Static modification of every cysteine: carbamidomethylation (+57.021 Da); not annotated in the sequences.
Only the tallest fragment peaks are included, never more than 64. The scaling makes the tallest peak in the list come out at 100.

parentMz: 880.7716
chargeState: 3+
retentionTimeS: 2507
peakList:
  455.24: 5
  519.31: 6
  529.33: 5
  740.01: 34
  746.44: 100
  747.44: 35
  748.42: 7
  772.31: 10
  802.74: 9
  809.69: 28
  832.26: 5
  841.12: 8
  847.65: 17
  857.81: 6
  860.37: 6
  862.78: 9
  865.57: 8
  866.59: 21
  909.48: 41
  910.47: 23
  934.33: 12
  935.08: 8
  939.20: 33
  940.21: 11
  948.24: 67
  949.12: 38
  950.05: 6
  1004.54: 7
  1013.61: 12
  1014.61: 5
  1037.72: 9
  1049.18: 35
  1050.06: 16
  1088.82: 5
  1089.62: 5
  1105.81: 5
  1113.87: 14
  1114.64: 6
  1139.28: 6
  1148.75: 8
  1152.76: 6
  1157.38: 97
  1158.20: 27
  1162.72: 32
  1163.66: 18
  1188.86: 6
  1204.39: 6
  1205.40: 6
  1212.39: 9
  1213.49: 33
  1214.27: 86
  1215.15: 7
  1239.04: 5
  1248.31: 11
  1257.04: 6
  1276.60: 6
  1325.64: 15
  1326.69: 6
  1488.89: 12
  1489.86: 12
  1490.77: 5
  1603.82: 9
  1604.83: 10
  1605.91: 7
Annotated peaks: {"y7": 746.44, "y8 +Y": 909.48, "y8²⁺": 455.24, "y9 +K": 1037.72, "y9²⁺": 519.31, "y10 +D": 1152.76, "y12²⁺ +YY": 740.01, "y16²⁺": 1013.61, "y17²⁺ +A": 1049.18, "y18²⁺ +E": 1113.87, "y19²⁺ +S": 1157.38, "y20²⁺ +L": 1213.49, "y20³⁺": 809.69, "b11": 1325.64, "b13 +YD": 1603.82, "b15²⁺ +KY": 948.24, "b19²⁺": 1162.72, "b20²⁺ +V": 1212.39, "y16-H2O²⁺": 1004.54, "b15-H2O²⁺": 939.20, "b14²⁺ or y14-H2O²⁺": 866.59, "y7 13C": 747.44, "y8 13C": 910.47, "b11 13C": 1326.69, "b13 13C": 1604.83}
Call: TLLSEAEFRDYYDKYPGQFVAK [99%]
Modifications: none
Formula: C123H178N28O37
Monoisotopic mass: 2639.2908 Da
Share of listed intensity explained: 61%
Cleavages seen: 13 of 21
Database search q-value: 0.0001
Precursor neutral mass: 2639.293 Da

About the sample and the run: This one is from Staphylococcus aureus. The sample: genotype: srtA deletion; treatment: albumin bait; extract: albumin pull-down. The digestion used trypsin. The mass spectrometer used was LTQ Orbitrap Elite, with CID as the fragmentation method. Fragments were measured at unit resolution, so match them within 0.5 m/z.